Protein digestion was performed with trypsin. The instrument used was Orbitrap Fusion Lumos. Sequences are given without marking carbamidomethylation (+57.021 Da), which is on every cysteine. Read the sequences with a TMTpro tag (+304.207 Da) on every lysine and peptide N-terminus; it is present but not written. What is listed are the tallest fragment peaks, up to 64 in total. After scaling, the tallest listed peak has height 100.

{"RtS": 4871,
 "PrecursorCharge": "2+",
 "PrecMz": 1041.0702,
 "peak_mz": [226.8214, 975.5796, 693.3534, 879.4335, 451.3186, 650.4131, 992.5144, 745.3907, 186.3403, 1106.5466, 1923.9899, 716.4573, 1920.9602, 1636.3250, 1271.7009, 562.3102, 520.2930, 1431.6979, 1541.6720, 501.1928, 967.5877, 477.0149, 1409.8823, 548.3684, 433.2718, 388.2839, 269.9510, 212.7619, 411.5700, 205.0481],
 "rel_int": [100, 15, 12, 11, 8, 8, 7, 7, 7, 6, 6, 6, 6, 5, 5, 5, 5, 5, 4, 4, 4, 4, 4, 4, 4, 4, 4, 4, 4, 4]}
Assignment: QEMWINPLDAQK
Probability correct: 0.99
Next best: none
Formula: C81[13C]14H151N19[15N]4O26S
Calculated monoisotopic mass: 2080.1272 Da
Precursor mass error: -0.7 ppm
Bonds covered: 8 of 11
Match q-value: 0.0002
Precursor neutral mass: 2080.126 Da
Fragment annotation: 433.27 b1 | 451.32 y1 | 562.31 b2 | 650.41 y3 | 693.35 b3 | 879.43 b4 | 975.58 y6 | 992.51 b5